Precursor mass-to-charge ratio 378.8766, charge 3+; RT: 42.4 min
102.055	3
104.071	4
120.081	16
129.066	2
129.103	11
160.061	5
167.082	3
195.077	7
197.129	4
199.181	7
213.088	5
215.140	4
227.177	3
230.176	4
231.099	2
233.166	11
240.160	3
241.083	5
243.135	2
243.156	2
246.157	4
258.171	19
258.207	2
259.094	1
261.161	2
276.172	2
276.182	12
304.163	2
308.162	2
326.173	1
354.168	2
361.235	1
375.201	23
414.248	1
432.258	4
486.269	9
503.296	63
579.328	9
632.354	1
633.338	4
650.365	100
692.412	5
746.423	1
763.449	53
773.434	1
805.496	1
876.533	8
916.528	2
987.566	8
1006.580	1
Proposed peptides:
  EEILFKERA | 0.99
Formula: C51H83N13O16
Monoisotopic mass: 1133.6081 Da
Bonds covered: 6 of 8
Protein match: E3 SUMO-protein ligase RanBP2 (RANBP2, P49792)
Taxon: Homo sapiens
Interpreted peaks: a1 102.055, immonium F 120.081, int IL-CO 199.181, int EI-CO 215.140, int IL 227.177, a2 231.099, int LF-CO 233.166, b2-H2O 241.083, int EI 243.135, y2 246.157, b2 259.094, int LF 261.161, int FK 276.172, b3-H2O 354.168, y3 375.201, int KER 414.248, y4-NH3 486.269, y4 503.296, y5-H2O 632.354, y5-NH3 633.338, y5 650.365, y6-NH3 746.423, y6 763.449, y7 876.533, y8-H2O 987.566

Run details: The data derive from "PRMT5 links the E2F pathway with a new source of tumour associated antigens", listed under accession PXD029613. The sample was taken from Homo sapiens. Recorded for this sample: strain: HCT116; material: colon cancer cells. Enzyme: none (no digestion step). The peptides were measured on Orbitrap Fusion Lumos.